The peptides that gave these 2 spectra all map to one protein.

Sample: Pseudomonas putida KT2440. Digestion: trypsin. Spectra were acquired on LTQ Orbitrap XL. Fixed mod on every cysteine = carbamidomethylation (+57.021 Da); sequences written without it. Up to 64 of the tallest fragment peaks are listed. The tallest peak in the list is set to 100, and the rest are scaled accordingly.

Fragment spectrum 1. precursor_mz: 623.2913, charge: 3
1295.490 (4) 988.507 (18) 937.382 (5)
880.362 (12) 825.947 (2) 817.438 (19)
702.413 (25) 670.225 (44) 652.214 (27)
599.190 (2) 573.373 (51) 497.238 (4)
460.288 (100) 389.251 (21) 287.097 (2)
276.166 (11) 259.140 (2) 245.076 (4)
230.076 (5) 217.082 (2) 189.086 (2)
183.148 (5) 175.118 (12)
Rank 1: EDCHGAPLGNDEIALTR
Confidence in the match: 99%
Labelled peaks:
ion	m/z
y1	175.12
a2	217.08
ND internal	230.08
b2	245.08
y2-NH3	259.14
y2	276.17
GND internal	287.10
y3	389.25
y4	460.29
PLGND internal	497.24
y5	573.37
b5	599.19
b6-H2O	652.21
b6	670.23
y6	702.41
y7	817.44
b8	880.36
b9	937.38
y9	988.51
b12	1295.49

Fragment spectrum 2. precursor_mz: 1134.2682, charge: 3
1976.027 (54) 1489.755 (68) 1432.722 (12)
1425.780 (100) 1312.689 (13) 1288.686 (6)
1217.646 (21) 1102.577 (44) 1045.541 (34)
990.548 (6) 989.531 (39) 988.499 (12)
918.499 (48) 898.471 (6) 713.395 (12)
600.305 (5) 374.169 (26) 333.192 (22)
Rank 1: KASQNALNAFGPLLPEFLGGSADLAGSNLTLWK
Confidence in the match: 90%
Labelled peaks:
ion	m/z
y2	333.19
PEF internal	374.17
b6	600.31
b7	713.40
b9	898.47
y8	918.50
y19++	988.50
y9	989.53
b10	1045.54
b11	1102.58
y11	1217.65
y12	1288.69
b13	1312.69
b14	1425.78
y14	1432.72
y15	1489.76
y19	1976.03

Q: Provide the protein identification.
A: Transketolase (tktA, Q88D62).

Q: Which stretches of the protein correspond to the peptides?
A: EDCHGAPLGNDEIALTR (257-273), KASQNALNAFGPLLPEFLGGSADLAGSNLTLWK (358-390).

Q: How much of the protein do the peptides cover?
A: Of 665 residues, they cover 50 (8%).